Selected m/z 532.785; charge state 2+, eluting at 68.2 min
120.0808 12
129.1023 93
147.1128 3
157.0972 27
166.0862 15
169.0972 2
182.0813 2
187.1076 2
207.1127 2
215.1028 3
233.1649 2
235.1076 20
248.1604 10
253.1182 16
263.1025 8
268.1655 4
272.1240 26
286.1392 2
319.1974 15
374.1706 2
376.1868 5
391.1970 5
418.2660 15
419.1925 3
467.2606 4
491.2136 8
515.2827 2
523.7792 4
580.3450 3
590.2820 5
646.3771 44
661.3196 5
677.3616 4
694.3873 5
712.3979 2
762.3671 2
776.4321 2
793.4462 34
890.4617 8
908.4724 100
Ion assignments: 120.0808 imm. F | 129.1023 a2 | 147.1128 y1 | 157.0972 b2 | 187.1076 int(VD-28) | 215.1028 int(VD) | 235.1076 int(DF-28) | 248.1604 y2 | 263.1025 int(DF) | 272.1240 b3 | 286.1392 int(DVA) | 319.1974 y3 | 376.1868 int(DFI) | 391.1970 a4 | 418.2660 y4 | 419.1925 b4 | 491.2136 int(DFID) | 515.2827 y5-18 | 523.7792 parent-18(2+) | 646.3771 y6 | 793.4462 y7 | 890.4617 y8-18 | 908.4724 y8
Interpretation: GVDFIDVATK
Conf.: 99%
Molecular formula: C48H77N11O16 | Calculated mass: 1063.5550 Da | Measured neutral mass: 1063.555 Da | Residues the ladder does not order: G1-V2, I5-D6

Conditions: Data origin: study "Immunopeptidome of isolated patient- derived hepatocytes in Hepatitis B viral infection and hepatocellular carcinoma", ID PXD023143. Taxon: Homo sapiens. Conditions of this sample: extract: HLA-I bound peptides (immunoprecipitation). Was there a digestion step? No, the peptides were measured without protease treatment. Mass spectrometer: Orbitrap Fusion Lumos. Fragmentation method: HCD.